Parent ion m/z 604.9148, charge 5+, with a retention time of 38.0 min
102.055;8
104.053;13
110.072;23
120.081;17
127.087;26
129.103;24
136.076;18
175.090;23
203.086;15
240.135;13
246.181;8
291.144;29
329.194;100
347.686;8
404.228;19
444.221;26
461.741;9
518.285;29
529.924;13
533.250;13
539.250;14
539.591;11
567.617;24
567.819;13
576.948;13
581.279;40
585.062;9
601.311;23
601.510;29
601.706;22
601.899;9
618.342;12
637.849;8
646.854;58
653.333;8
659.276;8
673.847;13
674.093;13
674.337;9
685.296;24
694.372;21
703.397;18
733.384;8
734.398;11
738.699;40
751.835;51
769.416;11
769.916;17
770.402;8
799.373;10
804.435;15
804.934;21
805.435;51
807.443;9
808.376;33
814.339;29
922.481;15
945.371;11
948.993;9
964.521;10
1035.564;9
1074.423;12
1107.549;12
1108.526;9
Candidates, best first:
1. YRSYDEMEKDGKILGTVIDILHDPGR, probability 99%
Modified residues: none | Monoisotopic mass: 3019.5073 Da | Matched intensity: 64% | Bond coverage: 17 of 25 | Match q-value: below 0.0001 | Organism: Methanococcus maripaludis | Precursor neutral mass: 3019.538 Da
Explained peaks: 329.194 = y3; 444.221 = y4; 581.279 = y5; 291.144 = y5(2+); 347.686 = y6(2+); 807.443 = y7; 404.228 = y7(2+); 922.481 = y8; 461.741 = y8(2+); 1035.564 = y9; 518.285 = y9(2+); 567.819 = y10(2+); 618.342 = y11(2+); 646.854 = y12(2+); 703.397 = y13(2+); 685.296 = b5; 814.339 = b6; 945.371 = b7; 1074.423 = b8; 659.276 = b10(2+); 751.835 = b12(2+); 808.376 = b13(2+); 539.250 = b13(3+); 576.948 = b14(3+); 1107.549 = b19(2+); 738.699 = b19(3+); 637.849 = y12-H2O(2+); 799.373 = b13-H2O(2+); 601.311 = parent-H2O(5+); 601.510 = parent-NH3(5+); 102.055 = imm E; 104.053 = imm M; 110.072 = imm H; 136.076 = imm Y; 601.706 = parent-NH3(5+) M+1

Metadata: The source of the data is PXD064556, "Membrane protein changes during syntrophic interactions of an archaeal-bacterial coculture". The study's record names Nitratidesulfovibrio vulgaris str. Hildenborough and Methanococcus maripaludis S2. Conditions of this sample: material: whole cells; medium: CCMA medium, anaerobic, 37 °C; time: stationary phase. Digest: trypsin. Instrument and fragmentation method: Orbitrap Exploris 480, HCD.